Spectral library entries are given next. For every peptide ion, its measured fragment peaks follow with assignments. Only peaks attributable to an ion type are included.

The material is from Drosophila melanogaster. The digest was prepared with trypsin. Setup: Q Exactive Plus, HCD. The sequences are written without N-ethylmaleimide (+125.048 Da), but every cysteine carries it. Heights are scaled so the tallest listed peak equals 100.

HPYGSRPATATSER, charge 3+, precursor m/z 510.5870
(110.072; 88) (imm(H)),
(158.093; 1) (y1-NH3),
(175.119; 12) (y1),
(233.128; 7) (internal-PY-CO),
(235.119; 25) (b2),
(261.123; 4) (internal-PY),
(282.145; 1) (y5++),
(340.667; 2) (b6-H2O++),
(380.172; 9) (b3-H2O),
(416.712; 2) (y8++),
(464.901; 29) (y13+++),
(504.583; 80) (prec-H2O+++),
(538.276; 2) (y10++),
(561.275; 2) (b11-H2O++),
(563.279; 2) (y5),
(566.789; 27) (y11++),
(639.804; 3) (y12-NH3++),
(648.321; 51) (y12++),
(669.316; 2) (b13-H2O++),
(678.325; 3) (b13++),
(687.840; 4) (y13-H2O++),
(688.336; 6) (y13-NH3++),
(696.847; 100) (y13++),
(832.416; 7) (y8)
Chance of being right: 0.99

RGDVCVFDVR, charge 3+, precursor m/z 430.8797
(112.087; 3) (imm(R-NH3)),
(120.081; 54) (imm(F)),
(158.093; 5) (y1-NH3),
(175.119; 38) (y1),
(257.161; 4) (y2-NH3),
(263.103; 2) (internal-FD),
(268.645; 9) (y4++),
(274.187; 100) (y2),
(312.133; 2) (b3-NH3),
(328.646; 2) (b5++),
(329.157; 45) (b3),
(389.214; 25) (y3),
(400.230; 4) (a4),
(428.225; 68) (b4),
(536.283; 43) (y4),
(550.244; 2) (b9-NH3++),
(628.287; 12) (a5),
(635.348; 18) (y5),
(656.282; 43) (b5),
(727.355; 14) (a6),
(755.352; 12) (b6),
(863.411; 2) (y6)
Chance of being right: 0.99